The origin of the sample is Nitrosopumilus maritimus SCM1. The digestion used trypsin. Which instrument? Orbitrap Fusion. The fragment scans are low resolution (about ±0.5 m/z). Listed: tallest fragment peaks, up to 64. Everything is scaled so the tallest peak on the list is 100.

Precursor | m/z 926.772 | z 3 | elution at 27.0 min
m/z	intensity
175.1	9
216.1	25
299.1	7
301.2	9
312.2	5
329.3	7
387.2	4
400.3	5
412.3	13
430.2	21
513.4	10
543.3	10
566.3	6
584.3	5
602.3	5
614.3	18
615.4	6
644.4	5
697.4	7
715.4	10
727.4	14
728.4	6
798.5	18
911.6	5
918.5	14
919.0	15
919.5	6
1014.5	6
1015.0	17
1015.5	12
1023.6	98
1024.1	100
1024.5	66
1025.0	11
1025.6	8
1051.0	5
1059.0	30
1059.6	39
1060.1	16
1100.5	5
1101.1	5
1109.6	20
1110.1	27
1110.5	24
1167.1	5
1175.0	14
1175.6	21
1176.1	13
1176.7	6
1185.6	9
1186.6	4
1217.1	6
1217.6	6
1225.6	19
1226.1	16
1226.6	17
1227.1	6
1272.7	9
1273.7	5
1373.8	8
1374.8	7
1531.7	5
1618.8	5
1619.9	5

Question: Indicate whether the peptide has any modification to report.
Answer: Yep: carbamidomethylation on C12 and carbamidomethylation on C18.

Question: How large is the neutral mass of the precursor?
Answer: (m/z − 1.00728) × 3 = 2777.294 Da.

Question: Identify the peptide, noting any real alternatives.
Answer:
- SGALTMTAPIGC[Carbamidomethyl]SGTTSC[Carbamidomethyl]NLALTNSHR | 99%

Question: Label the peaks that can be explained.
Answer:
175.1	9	y1
216.1	25	b3
299.1	7	?
301.2	9	a4
312.2	5	y2
329.3	7	b4
387.2	4	?
400.3	5	?
412.3	13	b5-H2O
430.2	21	b5
513.4	10	y4
543.3	10	b6-H2O
566.3	6	?
584.3	5	?
602.3	5	?
614.3	18	y5
615.4	6	?
644.4	5	?
697.4	7	?
715.4	10	b8-H2O
727.4	14	y6
728.4	6	y6 isotope
798.5	18	y7
911.6	5	y8
918.5	14	y17++
919.0	15	?
919.5	6	?
1014.5	6	y19-H2O++
1015.0	17	?
1015.5	12	?
1023.6	98	y19++
1024.1	100	?
1024.5	66	?
1025.0	11	?
1025.6	8	?
1051.0	5	?
1059.0	30	y20++
1059.6	39	?
1060.1	16	?
1100.5	5	y21-H2O++
1101.1	5	?
1109.6	20	y21++
1110.1	27	?
1110.5	24	?
1167.1	5	?
1175.0	14	y22++
1175.6	21	?
1176.1	13	?
1176.7	6	?
1185.6	9	y10
1186.6	4	y10 isotope
1217.1	6	?
1217.6	6	?
1225.6	19	y23++
1226.1	16	?
1226.6	17	?
1227.1	6	?
1272.7	9	y11
1273.7	5	y11 isotope
1373.8	8	y12
1374.8	7	y12 isotope
1531.7	5	y14
1618.8	5	y15
1619.9	5	y15 isotope